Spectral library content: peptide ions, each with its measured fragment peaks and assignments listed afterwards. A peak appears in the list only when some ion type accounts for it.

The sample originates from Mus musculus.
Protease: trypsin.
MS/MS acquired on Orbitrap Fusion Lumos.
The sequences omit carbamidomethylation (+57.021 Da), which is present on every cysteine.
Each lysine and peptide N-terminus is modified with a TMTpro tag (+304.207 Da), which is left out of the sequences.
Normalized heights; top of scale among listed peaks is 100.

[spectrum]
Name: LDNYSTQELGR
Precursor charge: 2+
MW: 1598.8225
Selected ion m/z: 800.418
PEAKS
'112.0864','12' (Imm-R-NH3)
'136.0751','43' (Imm-Y)
'158.0918','40' (y1-NH3)
'175.1183','83' (y1)
'215.1131','27' (y2-NH3)
'232.1397','31' (y2)
'305.2136','51' (tag ion)
'328.1972','12' (y3-NH3)
'345.2237','100' (y3)
'359.1555','16' (int TQE)
'390.3026','19' (a1)
'393.1399','20' (int DNY)
'418.2975','38' (b1)
'446.1870','14' (int STQE)
'474.2658','28' (y4)
'533.3246','49' (b2)
'602.3242','26' (y5)
'647.3672','73' (b3)
'703.3720','32' (y6)
'790.4044','18' (y7)
'810.4310','20' (b4)
'953.4665','12' (y8)
'980.5005','16' (b6-H2O)
'1050.4873','50' (y9-NH3)
'1182.5364','49' (y10)
Confidence: 99%

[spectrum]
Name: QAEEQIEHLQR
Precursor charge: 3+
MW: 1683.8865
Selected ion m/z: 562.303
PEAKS
'110.0711','31' (Imm-H)
'158.0921','6' (y1-NH3)
'175.1187','40' (y1)
'201.0867','8' (int AE)
'223.1550','6' (int HL-CO)
'242.1496','6' (int QI)
'249.0980','14' (int EH-H2O)
'251.1500','11' (int HL)
'267.1085','13' (int EH)
'286.1507','11' (y2-NH3)
'303.1774','24' (y2)
'305.2142','26' (tag ion)
'332.6797','5' (y5-H2O(2+))
'362.1825','7' (int IEH-H2O)
'379.2084','5' (int HLQ)
'380.1925','21' (int IEH)
'399.2343','5' (y3-NH3)
'405.2778','11' (a1)
'416.2613','38' (y3)
'433.2727','100' (b1)
'476.3149','9' (a2)
'487.2829','10' (b2-NH3)
'504.3097','83' (b2)
'508.2526','7' (int QIEH)
'536.2935','13' (y4-NH3)
'553.3199','99' (y4)
'605.3572','14' (a3)
'633.3522','89' (b3)
'664.3519','15' (y5-H2O)
'665.3386','6' (y5-NH3)
'682.3622','82' (y5)
'734.3997','13' (a4)
'762.3941','52' (b4)
'795.4457','51' (y6)
'862.4542','10' (a5)
'890.4520','39' (b5)
'906.4789','22' (y7-NH3)
'923.5038','20' (y7)
'1052.5457','19' (y8)
'1132.5778','8' (b7)
'1181.5880','10' (y9)
'1252.6245','17' (y10)
Confidence: 99%

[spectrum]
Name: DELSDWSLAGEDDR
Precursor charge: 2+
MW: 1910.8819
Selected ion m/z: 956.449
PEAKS
'112.0866','4' (Imm-R-NH3)
'158.0918','12' (y1-NH3)
'159.0912','14' (Imm-W)
'175.1184','76' (y1)
'273.1187','14' (y2-NH3)
'290.1451','90' (y2)
'305.2135','12' (tag ion)
'373.1332','5' (int AGED)
'388.1450','11' (y3-NH3)
'405.1718','10' (y3)
'420.2406','31' (b1)
'517.1882','4' (y4-NH3)
'521.2881','7' (a2)
'549.2827','19' (b2)
'591.2361','14' (y5)
'645.2482','5' (y6-NH3)
'662.2720','13' (y6)
'662.3669','9' (b3)
'749.4004','6' (b4)
'775.3558','7' (y7)
'862.3896','8' (y8)
'864.4250','24' (b5)
'1030.4540','7' (y9-H2O)
'1048.4666','100' (y9)
'1119.5219','8' (b7-H2O)
'1137.5352','7' (b7)
'1163.4929','5' (y10)
'1250.5264','7' (y11)
'1363.6136','7' (y12)
'1474.6373','9' (y13-H2O)
'1492.6478','19' (y13)
Confidence: 99%